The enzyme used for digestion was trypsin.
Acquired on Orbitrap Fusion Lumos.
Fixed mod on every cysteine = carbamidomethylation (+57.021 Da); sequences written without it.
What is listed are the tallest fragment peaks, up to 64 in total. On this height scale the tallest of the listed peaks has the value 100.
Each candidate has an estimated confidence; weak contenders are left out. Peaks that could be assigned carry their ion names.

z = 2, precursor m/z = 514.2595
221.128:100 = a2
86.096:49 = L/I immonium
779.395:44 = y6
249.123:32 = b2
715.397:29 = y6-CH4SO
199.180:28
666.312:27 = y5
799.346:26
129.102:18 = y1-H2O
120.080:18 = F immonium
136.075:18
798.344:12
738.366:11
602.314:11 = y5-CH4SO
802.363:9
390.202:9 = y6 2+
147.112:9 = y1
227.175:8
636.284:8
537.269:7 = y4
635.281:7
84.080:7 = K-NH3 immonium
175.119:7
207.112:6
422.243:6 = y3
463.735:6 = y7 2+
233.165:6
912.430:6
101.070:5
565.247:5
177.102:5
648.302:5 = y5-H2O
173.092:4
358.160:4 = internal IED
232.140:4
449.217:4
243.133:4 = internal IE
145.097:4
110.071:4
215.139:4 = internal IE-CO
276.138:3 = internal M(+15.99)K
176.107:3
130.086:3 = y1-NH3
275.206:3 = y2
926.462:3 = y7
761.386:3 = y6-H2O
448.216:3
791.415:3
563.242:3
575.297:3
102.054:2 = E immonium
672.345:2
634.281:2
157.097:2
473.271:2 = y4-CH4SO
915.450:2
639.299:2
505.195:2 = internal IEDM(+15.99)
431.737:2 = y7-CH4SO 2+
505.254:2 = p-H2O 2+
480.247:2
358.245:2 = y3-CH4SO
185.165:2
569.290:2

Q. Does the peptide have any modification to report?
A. Yes, report oxidation on M6.

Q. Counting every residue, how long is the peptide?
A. Length: 8 residues.

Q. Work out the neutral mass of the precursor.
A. Neutral mass = 2 × (m/z − 1.00728) = 1026.504 Da.

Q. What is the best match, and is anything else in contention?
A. TFIEDM(+15.99)KK - 99%